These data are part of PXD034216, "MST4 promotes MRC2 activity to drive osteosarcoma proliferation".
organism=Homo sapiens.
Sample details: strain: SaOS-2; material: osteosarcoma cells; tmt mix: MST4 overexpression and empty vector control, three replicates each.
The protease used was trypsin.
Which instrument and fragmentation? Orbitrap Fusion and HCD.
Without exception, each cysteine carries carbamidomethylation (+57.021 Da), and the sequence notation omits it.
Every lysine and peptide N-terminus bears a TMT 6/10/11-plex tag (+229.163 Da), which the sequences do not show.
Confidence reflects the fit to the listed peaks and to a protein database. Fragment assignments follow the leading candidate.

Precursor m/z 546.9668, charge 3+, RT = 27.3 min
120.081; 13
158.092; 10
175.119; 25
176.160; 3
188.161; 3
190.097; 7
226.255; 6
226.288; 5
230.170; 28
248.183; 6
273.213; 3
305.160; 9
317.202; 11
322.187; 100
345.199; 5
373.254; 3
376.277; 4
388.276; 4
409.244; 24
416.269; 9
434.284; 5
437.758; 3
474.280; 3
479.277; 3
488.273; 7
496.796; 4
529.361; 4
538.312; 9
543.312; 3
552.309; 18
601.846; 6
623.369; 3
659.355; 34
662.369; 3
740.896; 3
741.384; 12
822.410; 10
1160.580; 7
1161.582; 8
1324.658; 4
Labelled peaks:
175.119: y1 +R
322.187: y2 +F
822.410: y7
345.199: b1 +D
409.244: b3^2+ +KD
437.758: b4^2+ +G
488.273: b5^2+ +T
552.309: b6^2+ +Q
601.846: b7^2+ +V
659.355: b8^2+ +D
158.092: y1-17
305.160: y2-17
479.277: b5-18^2+
317.202: a1
120.081: imm. F
230.170: whole tag
Leading candidate: DKDGTQVDFR [very strong]
Modifications: only the fixed ones
Theoretical neutral mass: 1637.8779 Da
Mass error: +0.4 ppm
Explained intensity: 72%
Bond coverage: 8 of 9
Source protein: RNA-binding protein 6 (RBM6, P78332)
Position in protein: 227-236
Taxon: Homo sapiens
Order taken from the database: K2-D3